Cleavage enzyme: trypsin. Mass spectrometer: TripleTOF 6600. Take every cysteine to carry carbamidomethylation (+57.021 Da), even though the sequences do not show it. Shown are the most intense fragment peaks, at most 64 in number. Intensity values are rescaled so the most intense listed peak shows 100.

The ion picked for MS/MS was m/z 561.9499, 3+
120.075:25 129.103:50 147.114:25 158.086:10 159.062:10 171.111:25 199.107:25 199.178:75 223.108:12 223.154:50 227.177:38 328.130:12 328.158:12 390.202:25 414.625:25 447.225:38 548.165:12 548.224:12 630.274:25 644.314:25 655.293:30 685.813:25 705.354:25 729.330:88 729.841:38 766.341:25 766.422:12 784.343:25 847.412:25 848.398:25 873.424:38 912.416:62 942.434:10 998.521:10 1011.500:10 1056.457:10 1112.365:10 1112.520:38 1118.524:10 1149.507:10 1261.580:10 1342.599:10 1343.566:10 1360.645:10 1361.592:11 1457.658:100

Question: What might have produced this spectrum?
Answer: ILPTM[Oxidation]TVQEHAGNEK
Estimated probability: 0.99

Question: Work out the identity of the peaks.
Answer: {"129.103": "y1-H2O", "147.114": "y1", "199.107": "PT internal", "199.178": "a2", "227.177": "b2", "328.158": "y6^2+", "390.202": "y3", "447.225": "y4", "729.330": "y13^2+", "766.341": "y7-H2O", "784.343": "y7", "912.416": "y8", "1011.500": "y9", "1112.520": "y10", "1342.599": "y12-H2O", "1343.566": "y12-NH3", "1457.658": "y13"}

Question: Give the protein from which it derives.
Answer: Ran-binding protein 1 homolog b-like (LOC101503134, A0A1S2XIM1), residues 102 to 116.

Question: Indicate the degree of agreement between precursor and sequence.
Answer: Calc. m/z 561.9505, error -1.1 ppm.

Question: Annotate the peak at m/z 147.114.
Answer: m/z 147.114 is labelled y1, which refers to the last residue (K), charge 1+.

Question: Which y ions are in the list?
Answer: y1, y3, y4, y6, y7, y8, y9, y10 and y13.